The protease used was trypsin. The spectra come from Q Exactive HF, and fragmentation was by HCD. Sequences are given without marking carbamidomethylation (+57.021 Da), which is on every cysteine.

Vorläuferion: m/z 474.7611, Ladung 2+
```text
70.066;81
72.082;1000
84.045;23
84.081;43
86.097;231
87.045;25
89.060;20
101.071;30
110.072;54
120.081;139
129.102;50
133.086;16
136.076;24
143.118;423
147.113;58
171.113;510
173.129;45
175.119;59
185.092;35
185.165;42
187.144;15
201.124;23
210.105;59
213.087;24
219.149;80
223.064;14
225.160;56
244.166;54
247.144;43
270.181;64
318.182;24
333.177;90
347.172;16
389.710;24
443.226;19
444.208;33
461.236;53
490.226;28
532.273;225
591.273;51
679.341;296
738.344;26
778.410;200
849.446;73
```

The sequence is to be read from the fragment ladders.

A neutral mass of 947.508 Da follows from the precursor at m/z 474.7611 with charge 2+.

In the y series, reading runs from the C-terminus and begins at water plus a proton (19.018):
y1 147.113: +128.095 = K
y? 333.177: +186.064 = a mass that would fit W, or A + D, or E + G
y? 461.236: +128.059 = Q
y? 532.273: +71.037 = A
y? 679.341: +147.068 = F
y? 778.410: +99.069 = V
y? 849.446: +71.036 = A
The last y ion falls 99.07 short of MH+, which corresponds to V

b ions in order from the N-terminus, measured from a proton (1.007):
b2 171.113: +170.106 = a mass that would fit A + V, or G + L/I
b3 270.181: +99.068 = V

Partial sequence: VAVFAQ{186.064}K.

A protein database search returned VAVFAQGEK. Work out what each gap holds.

186.064 Da is GE, whose residues add up to 186.064.
Peptide mass: 947.508 Da (calculated).

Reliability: firm
Matched peaks:
  147.113 y1
  333.177 y3
  461.236 y4
  532.273 y5
  679.341 y6
  778.410 y7
  389.710 y7(2+)
  849.446 y8
  171.113 b2
  270.181 b3
  129.102 y1-H2O
  443.226 y4-H2O
  444.208 y4-NH3
  143.118 a2
  219.149 internal-VF-CO
  247.144 internal-VF
  318.182 internal-AVF
  347.172 internal-FAQ
  72.082 imm(V)
  84.045 imm(E-H2O)
  84.081 imm(K-NH3)
  101.071 imm(Q)
  120.081 imm(F)